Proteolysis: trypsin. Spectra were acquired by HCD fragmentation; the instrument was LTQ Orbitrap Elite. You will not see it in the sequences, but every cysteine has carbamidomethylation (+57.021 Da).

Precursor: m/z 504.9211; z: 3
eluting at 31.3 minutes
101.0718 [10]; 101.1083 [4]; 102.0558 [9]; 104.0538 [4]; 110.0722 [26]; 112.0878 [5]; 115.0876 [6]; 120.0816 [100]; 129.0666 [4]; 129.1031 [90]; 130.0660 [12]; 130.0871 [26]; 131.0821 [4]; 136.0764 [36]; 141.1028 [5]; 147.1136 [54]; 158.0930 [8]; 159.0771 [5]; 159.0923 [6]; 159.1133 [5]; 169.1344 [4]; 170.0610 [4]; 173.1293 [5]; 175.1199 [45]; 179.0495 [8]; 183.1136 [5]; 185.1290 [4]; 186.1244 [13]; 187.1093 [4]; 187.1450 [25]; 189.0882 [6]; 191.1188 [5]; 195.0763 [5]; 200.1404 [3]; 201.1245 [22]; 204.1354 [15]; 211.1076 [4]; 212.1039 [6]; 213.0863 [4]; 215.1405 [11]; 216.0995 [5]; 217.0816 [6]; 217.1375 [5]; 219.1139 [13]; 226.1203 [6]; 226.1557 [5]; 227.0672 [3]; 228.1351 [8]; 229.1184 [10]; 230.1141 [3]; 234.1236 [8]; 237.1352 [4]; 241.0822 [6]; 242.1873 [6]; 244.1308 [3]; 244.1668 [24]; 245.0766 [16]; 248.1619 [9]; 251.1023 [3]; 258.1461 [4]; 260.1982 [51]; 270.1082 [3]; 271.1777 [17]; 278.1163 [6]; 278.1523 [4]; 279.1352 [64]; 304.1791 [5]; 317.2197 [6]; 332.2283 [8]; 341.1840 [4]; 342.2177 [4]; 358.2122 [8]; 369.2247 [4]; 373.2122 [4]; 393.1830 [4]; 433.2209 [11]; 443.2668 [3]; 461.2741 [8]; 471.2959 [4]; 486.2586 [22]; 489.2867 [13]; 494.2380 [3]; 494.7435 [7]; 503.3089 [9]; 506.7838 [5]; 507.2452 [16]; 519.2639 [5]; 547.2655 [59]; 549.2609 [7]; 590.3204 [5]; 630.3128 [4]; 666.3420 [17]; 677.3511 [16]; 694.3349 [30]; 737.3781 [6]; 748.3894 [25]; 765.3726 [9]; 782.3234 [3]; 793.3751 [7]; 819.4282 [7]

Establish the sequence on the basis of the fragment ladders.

The neutral mass calculated from the precursor m/z 504.9211 and charge 3+ is 1511.741 Da.

y ions in order from the C-terminus, measured from water plus a proton (19.018):
y1 147.1136: +128.0958 = K
y3 332.2283: +185.1147 = a mass that would fit G + K
y4 461.2741: +129.0458 = E
y5 590.3204: +129.0463 = E
y6 677.3511: +87.0307 = S
y7 748.3894: +71.0383 = A
y8 819.4282: +71.0388 = A
From the final y ion to the full peptide (MH+): 693.32 = a gap that this step does not resolve

b ions: N-terminus first, starting mass one proton (1.007):
b2 304.1791: +303.1718 = a mass that would fit F + R
b3 433.2209: +129.0418 = E
b4 547.2655: +114.0446 = N
b5 694.3349: +147.0694 = F
b6 765.3726: +71.0377 = A

These steps get as far as {303.1718}ENFAASEE{185.1147}K, leaving the gaps open.

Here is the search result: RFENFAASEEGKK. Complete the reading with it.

RF accounts for the 303.1718 gap (calc. 303.170).
GK accounts for the 185.1147 gap (calc. 185.116).
Its calculated mass is 1511.737 Da, and the precursor gives 1511.741.

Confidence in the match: 98%
Fragment annotation: 120.08: Imm-F; 129.10: y1-H2O; 547.27: b4; 147.11: y1; 694.33: b5; 130.09: y1-NH3; 748.39: y7; 666.34: a5; 677.35: y6; 433.22: b3; 102.06: Imm-E; 765.37: b6; 332.23: y3; 461.27: y4; 819.43: y8; 212.10: int(AAS-H2O); 737.38: a6; 590.32: y5; 112.09: Imm-R-NH3; 304.18: b2; 101.11: Imm-K; 230.11: int(AAS); 443.27: y4-H2O